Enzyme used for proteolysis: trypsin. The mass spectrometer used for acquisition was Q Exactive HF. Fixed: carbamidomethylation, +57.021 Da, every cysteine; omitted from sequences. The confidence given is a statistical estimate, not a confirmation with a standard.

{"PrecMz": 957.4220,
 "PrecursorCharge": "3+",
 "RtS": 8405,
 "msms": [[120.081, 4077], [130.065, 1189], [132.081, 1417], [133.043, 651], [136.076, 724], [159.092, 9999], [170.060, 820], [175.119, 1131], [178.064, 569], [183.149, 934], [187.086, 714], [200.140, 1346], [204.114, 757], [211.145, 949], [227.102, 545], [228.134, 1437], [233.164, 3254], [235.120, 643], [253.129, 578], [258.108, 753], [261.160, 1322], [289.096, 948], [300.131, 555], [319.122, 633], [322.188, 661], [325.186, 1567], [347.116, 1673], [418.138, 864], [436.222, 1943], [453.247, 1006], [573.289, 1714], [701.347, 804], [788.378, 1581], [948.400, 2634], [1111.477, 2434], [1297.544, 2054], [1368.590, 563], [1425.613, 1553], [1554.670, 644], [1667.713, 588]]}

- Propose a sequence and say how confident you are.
  FIWCQEEPLNQGAWYCSQHNFR, very strong, 99%

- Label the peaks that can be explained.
  120.081 immonium F
133.043 immonium C(cam)
136.076 immonium Y
159.092 immonium W
175.119 y1
183.149 int PL-CO
200.140 int LN-CO
211.145 int PL
227.102 int EP
228.134 int LN
233.164 a2
258.108 int QE
261.160 b2
289.096 int CQ
300.131 int NQG
319.122 int WC-CO
322.188 y2
325.186 int PLN
347.116 int WC
418.138 int CQE
453.247 int PLNQ
573.289 y4
701.347 y5
788.378 y6
1111.477 y8
1297.544 y9
1368.590 y10
1425.613 y11
1667.713 y13

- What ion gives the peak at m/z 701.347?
  For m/z 701.347, the assignment is y5: the last 5 residues (QHNFR), charge 1+.

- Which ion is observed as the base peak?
  m/z 159.092 corresponds to immonium W, i.e. the immonium ion of tryptophan.

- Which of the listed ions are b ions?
  b2.

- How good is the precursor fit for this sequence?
  Theory gives m/z 957.4236; the error is then -1.7 ppm.